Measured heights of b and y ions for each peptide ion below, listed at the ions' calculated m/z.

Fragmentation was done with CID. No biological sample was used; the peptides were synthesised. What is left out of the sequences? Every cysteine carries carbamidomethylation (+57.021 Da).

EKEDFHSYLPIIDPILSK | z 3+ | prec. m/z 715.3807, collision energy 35
347.229 [10] y3
498.310 [999] y9++
502.214 [50] b4
518.722 [10] b8++
554.852 [100] y10++
557.366 [450] y5
575.264 [240] b9++
623.791 [60] b10++
649.283 [20] b5
672.393 [230] y6
680.333 [70] b11++
736.875 [70] b12++
748.430 [20] y13++
785.477 [430] y7
786.342 [220] b6
794.388 [160] b13++
821.964 [100] y14++
879.477 [20] y15++
898.561 [90] y8
899.457 [60] b15++
943.999 [90] y16++
955.999 [30] b16++
995.614 [849] y9
1036.437 [30] b8
1108.698 [40] y10
1149.521 [240] b9

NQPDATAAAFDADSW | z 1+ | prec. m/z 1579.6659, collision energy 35
478.193 [10] y4
698.310 [30] b7
740.289 [20] y6
769.348 [60] b8
811.326 [40] y7
840.385 [110] b9
882.363 [70] y8
953.400 [70] y9
987.453 [110] b10
1054.448 [40] y10
1102.480 [90] b11
1125.485 [40] y11
1173.517 [80] b12
1288.544 [190] b13
1337.564 [999] y13
1375.576 [190] b14
1465.623 [30] y14

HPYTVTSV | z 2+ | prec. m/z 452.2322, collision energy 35
205.118 [549] y2
235.119 [50] b2
306.166 [280] y3
350.177 [30] b6++
393.693 [200] b7++
398.182 [40] b3
405.234 [20] y4
499.230 [40] b4
598.298 [460] b5
669.345 [30] y6
699.346 [999] b6
786.378 [809] b7

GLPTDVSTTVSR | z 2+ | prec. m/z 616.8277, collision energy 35
462.267 [10] y4
531.775 [999] y10++
563.315 [20] y5
583.309 [40] b6
650.347 [60] y6
749.415 [20] y7
864.442 [20] y8
1062.543 [20] y10

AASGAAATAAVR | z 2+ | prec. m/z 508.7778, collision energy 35
175.119 [70] y1
230.114 [30] b3
274.187 [120] y2
287.135 [70] b4
330.195 [40] y7++
345.224 [230] y3
358.172 [270] b5
394.225 [30] y9++
416.262 [300] y4
429.209 [549] b6
437.741 [460] y10++
473.259 [50] y11++
500.246 [999] b7
517.309 [410] y5
588.346 [609] y6
601.294 [140] b8
659.383 [639] y7
672.331 [110] b9
730.421 [100] y8
743.368 [100] b10
787.442 [110] y9
842.437 [90] b11
874.474 [140] y10

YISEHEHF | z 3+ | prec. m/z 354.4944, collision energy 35
166.086 [90] y1
216.598 [20] y3++
277.155 [390] b2
285.127 [50] y4++
303.145 [20] y2
315.648 [20] b5++
349.648 [80] y5++
393.164 [999] y6++
432.188 [20] y3
448.698 [120] b7++
449.706 [549] y7++
569.247 [20] y4

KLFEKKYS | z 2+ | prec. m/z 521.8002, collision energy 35
242.186 [60] b2
269.113 [160] y2
387.747 [130] b6++
389.255 [40] b3
397.208 [120] y3
401.211 [40] y6++
457.753 [190] y7++
469.279 [999] b7++
525.303 [20] y4
646.392 [230] b5
654.346 [80] y5
774.487 [260] b6
801.414 [460] y6
914.498 [300] y7

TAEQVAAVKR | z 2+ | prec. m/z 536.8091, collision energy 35
173.092 [187] b2
175.119 [291] y1
272.682 [21] y5++
302.135 [83] b3
303.214 [270] y2
386.245 [166] y7++
402.282 [354] y3
430.193 [291] b4
449.753 [21] b9++
450.767 [999] y8++
473.319 [645] y4
486.285 [333] y9++
529.262 [208] b5
544.357 [999] y5
600.299 [104] b6
643.425 [833] y6
671.336 [104] b7
770.404 [146] b8
771.484 [583] y7
898.499 [146] b9
900.526 [270] y8

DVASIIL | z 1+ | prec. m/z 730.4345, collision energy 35
215.103 [10] b2
286.140 [30] b3
358.270 [20] y3
373.172 [40] b4
445.302 [20] y4
486.256 [440] b5
516.339 [30] y5
599.340 [999] b6

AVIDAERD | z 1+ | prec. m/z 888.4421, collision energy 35
290.146 [110] y2
399.224 [30] b4
470.261 [50] b5
490.226 [999] y4
599.304 [50] b6
605.253 [60] y5
718.337 [80] y6
755.405 [999] b7
817.405 [20] y7

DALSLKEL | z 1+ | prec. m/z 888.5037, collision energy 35
300.155 [30] b3
387.187 [80] b4
389.239 [170] y3
500.271 [160] b5
502.324 [80] y4
589.356 [120] y5
628.366 [80] b6
702.440 [70] y6
757.409 [999] b7
773.477 [180] y7